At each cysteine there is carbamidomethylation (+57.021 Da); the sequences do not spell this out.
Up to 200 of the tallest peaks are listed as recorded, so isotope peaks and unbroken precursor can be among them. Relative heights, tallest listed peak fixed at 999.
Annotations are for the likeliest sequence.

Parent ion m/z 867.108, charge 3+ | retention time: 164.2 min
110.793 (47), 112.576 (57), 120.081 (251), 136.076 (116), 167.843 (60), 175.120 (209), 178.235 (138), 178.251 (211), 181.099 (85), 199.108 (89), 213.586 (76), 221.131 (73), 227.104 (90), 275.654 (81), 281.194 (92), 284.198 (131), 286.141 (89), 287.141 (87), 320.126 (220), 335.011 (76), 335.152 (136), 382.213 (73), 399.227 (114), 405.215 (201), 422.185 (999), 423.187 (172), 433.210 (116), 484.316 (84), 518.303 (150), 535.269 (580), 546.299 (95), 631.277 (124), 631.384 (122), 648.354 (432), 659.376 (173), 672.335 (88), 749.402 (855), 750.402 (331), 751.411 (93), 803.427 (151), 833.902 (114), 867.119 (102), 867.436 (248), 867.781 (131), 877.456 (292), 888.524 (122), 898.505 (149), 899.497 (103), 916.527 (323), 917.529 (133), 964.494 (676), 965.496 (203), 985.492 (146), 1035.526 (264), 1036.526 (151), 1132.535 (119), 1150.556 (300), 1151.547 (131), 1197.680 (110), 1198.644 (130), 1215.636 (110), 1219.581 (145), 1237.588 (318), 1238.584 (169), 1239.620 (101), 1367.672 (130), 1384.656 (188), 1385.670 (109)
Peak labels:
422.185  y3
749.402  y6
964.494  y8
535.269  y4
648.354  y5
750.402  y6 13C
916.527  b9
1237.588  y11
1150.556  y10
877.456  y7
1035.526  y9
120.081  imm. F
320.126  b3
175.120  y1
965.496  y8 13C
405.215  a4
1384.656  y12
659.376  b6
423.187  y3 13C
1238.584  y11 13C
803.427  b8
1036.526  y9 13C
518.303  a5
898.505  b9-H2O
1219.581  y11-H2O
335.152  y2
917.529  b9 13C
284.198  internal-GLL
631.384  a6
888.524  a9
1132.535  y10-H2O
433.210  b4
833.902  y15-NH3++
399.227  internal-DGLL
1385.670  y12 13C
546.299  b5
751.411  y6 13C2
286.141  internal-DGL
199.108  internal-PT
181.099  internal-PT-H2O
Suggested sequence: FDGLLLSGLPTTFSDASQTLISCR
Assignment confidence: 0.99
Monoisotopic mass: 2598.3000 Da | Explained intensity: 76% | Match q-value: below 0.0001 | Order taken from the database: F1-G3, S7-G8, P10-T12

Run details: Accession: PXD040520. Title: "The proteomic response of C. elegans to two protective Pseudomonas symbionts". The sample was sourced from Caenorhabditis elegans. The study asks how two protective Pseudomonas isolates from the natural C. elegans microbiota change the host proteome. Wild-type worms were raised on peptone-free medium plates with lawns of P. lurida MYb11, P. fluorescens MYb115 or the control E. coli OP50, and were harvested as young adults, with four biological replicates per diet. Sample details: material: whole body; genotype: wild type; treatment: Pseudomonas lurida MYb11; time: 12 h post L4 (young adult); medium: peptone-free medium plates. Proteins were cut into peptides with trypsin. Instrument: Orbitrap Fusion Lumos (fragmentation by HCD).